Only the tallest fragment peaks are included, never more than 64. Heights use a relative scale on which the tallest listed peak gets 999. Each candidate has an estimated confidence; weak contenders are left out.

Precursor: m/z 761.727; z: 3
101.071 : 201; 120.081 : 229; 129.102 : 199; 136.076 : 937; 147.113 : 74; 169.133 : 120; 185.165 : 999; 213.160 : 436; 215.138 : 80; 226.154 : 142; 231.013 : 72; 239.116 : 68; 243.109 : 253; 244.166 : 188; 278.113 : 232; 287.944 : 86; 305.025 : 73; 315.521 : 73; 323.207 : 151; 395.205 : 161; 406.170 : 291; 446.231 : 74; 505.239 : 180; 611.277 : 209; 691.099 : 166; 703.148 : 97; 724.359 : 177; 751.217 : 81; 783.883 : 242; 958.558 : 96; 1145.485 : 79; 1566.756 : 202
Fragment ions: 395.205: y3, 611.277: y5, 724.359: y6, 1566.756: y13, 783.883: y13++, 213.160: b2, 185.165: a2, 226.154: internal-PK, 243.109: internal-NQ, 278.113: internal-YN, 323.207: internal-PPK, 406.170: internal-YNQ, 505.239: internal-VYNQ, 101.071: Q immonium, 136.076: Y immonium
Candidate sequences:
1. IVYNQVPPKVEYELSEYGR - 90%
Matched intensity: 72%
Backbone bonds with an ion: 5 of 18
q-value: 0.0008
Protein match: Uncharacterized HTH-type transcriptional regulator YtcD (ytcD, O34533)
Species: Bacillus subtilis
Observed mass: 2282.159 Da

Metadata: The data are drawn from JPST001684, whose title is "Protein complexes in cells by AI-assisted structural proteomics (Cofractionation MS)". The sample analysed here came from Bacillus subtilis subsp. subtilis str. 168. The sample: strain: 168. The digestion used trypsin. Which instrument? Q Exactive.